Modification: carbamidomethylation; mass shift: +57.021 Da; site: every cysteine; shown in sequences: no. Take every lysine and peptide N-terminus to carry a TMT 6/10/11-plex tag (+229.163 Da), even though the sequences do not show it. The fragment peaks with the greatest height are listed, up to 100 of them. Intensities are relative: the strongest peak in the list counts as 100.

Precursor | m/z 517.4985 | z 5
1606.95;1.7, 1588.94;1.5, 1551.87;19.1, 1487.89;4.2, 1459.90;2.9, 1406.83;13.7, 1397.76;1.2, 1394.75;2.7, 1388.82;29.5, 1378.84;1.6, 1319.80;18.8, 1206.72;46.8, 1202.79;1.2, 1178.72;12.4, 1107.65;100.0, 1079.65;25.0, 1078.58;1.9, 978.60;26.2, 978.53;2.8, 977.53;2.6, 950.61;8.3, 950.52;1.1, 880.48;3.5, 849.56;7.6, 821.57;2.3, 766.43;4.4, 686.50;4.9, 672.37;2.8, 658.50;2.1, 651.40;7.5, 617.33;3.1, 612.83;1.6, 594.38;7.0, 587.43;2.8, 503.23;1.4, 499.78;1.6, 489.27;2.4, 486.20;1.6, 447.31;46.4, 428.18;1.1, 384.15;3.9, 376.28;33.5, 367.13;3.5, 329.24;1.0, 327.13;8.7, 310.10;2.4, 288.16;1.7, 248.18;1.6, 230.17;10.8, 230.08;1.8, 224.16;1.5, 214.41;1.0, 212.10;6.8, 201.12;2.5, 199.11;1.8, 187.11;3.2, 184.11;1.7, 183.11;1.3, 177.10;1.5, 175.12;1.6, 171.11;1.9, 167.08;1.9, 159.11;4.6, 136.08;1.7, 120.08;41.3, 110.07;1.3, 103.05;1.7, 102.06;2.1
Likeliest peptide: KVYEEVLSVTPNDGFAK - 0.99
Elemental formula: C110[13C]12H194N23[15N]3O34
Calculated monoisotopic mass: 2582.4564 Da
Precursor mass error: -0.1 ppm
Bond coverage: 16 of 16
Protein match: Aspartyl/asparaginyl beta-hydroxylase (ASPH, Q12797)
Position in protein: 475-491
Taxon: Homo sapiens
Measured neutral mass: 2582.456 Da
Order not fixed by the main ion series: none
Peak labels: 102.06 [Imm-E], 120.08 [Imm-F], 136.08 [Imm-Y], 159.11 [internal-SV-CO], 171.11 [internal-TP-CO], 183.11 [internal-LS-H2O], 184.11 [internal-PN-CO], 187.11 [internal-SV], 199.11 [internal-TP], 201.12 [internal-LS], 212.10 [internal-PN], 224.16 [y2(2+)], 230.08 [internal-ND], 230.17 [whole tag], 288.16 [internal-SVT], 327.13 [internal-PND], 376.28 [y1], 384.15 [internal-PNDG], 428.18 [internal-TPND], 447.31 [y2], 489.27 [y7(2+)], 587.43 [b1], 594.38 [y3], 651.40 [y4], 658.50 [a2], 686.50 [b2], 766.43 [y5], 821.57 [a3], 849.56 [b3], 880.48 [y6], 950.61 [a4], 977.53 [y7], 978.53 [y7+i], 978.60 [b4], 1078.58 [y8], 1079.65 [a5], 1107.65 [b5], 1178.72 [a6], 1206.72 [b6], 1319.80 [b7], 1378.84 [a8], 1388.82 [b8-H2O], 1406.83 [b8], 1487.89 [b9-H2O], 1588.94 [b10-H2O], 1606.95 [b10]

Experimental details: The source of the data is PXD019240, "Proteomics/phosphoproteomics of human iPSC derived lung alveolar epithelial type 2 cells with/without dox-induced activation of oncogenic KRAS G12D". The sample was sourced from Homo sapiens. Sample conditions: strain: iPSC line with NKX2-1 GFP and SFTPC tdTomato reporters; material: iPSC-derived alveolar epithelial type 2 cells; genotype: doxycycline-inducible KRAS G12D in AAVS1; extract: whole proteome; tmt mix: doxycycline vs vehicle. Enzymatic digestion was performed using trypsin. The mass spectrometer used for acquisition was Q Exactive HF-X. Fragment m/z values are singly charged equivalents where a charge could be assigned, and as recorded otherwise.